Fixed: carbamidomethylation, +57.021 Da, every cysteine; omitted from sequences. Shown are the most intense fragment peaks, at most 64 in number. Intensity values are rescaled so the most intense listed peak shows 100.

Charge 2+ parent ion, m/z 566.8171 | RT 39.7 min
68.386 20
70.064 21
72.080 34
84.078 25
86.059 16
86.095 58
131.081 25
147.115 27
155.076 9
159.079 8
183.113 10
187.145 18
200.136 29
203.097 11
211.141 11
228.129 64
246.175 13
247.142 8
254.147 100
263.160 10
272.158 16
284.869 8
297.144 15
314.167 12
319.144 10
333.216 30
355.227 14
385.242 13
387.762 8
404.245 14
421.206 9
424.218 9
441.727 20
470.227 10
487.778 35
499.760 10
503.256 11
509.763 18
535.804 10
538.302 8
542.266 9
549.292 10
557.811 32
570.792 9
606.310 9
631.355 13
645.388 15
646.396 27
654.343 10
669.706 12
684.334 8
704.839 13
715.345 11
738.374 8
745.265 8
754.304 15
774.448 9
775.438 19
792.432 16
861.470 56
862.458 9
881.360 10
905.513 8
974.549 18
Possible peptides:
  GTLSEQLASVK 0.99
Precursor mass error: +5.4 ppm | Matched intensity: 43% | Bond coverage: 8 of 10 | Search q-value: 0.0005 | Neutral mass: 1131.620 Da | Residues the ladder does not order: Q6-L7, S9-V10
Explained peaks: Imm-V at 72.080 | Imm-L/I at 86.095 | a2 at 131.081 | y1 at 147.115 | b2 at 159.079 | b3-18 at 254.147 | b3 at 272.158 | y3 at 333.216 | y4 at 404.245 | b5-18 at 470.227 | y9^2 at 487.778 | y10^2 at 538.302 | parent-18^2 at 557.811 | y6 at 645.388 | y7 at 774.448 | y8 at 861.470 | y9 at 974.549

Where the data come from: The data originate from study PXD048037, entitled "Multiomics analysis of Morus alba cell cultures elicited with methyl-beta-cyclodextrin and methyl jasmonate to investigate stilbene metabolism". Sample organism: Morus alba. Morus alba cell suspension cultures were elicited with methyl-beta-cyclodextrin plus methyl jasmonate to study stilbene biosynthesis. Elicited and control cultures were sampled over a time course, and label-free proteomics was run at 24, 48 and 72 hours alongside RNA-seq used to reannotate the genome. The sample: material: suspension culture cells; extract: total protein, phenol extraction, tryptic digest. The protein sample was treated with trypsin for digestion. The fragmentation method was CID, and the measurements were made on 6550 iFunnel Q-TOF LC/MS.